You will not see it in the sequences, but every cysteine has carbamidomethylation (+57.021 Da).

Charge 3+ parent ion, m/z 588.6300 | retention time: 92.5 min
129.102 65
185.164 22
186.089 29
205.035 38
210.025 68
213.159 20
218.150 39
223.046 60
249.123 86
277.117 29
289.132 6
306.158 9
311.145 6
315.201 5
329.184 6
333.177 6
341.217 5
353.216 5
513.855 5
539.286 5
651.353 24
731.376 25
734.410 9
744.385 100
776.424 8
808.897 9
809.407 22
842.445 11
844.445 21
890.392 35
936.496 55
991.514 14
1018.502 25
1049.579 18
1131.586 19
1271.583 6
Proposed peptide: FEGEGLLKADELEDAK (confidence 0.99)
Mods: none | Formula: C77H122N18O29 | Calculated mass: 1762.8625 Da | Explained intensity: 48% | Cleavages seen: 8 of 15 | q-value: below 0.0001 | Protein match: Myosin-4 (unc-54, P02566) | Protein positions: 1384-1399 | Species: Caenorhabditis elegans
Assigned peaks:
129.10	y1-18
218.15	y2
249.12	a2
277.12	b2
333.18	y3
651.35	y12^2+
744.39	y14^2+
808.90	y15^2+
890.39	y8
1018.50	y9
1131.59	y10

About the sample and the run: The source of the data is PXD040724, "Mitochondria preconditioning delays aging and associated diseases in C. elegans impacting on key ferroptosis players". The sample is from Caenorhabditis elegans. Experimental condition: material: whole worms; extract: tryptic digest of worm lysate. The peptides come from proteins digested with trypsin. Measurements were performed with Q Exactive as the instrument.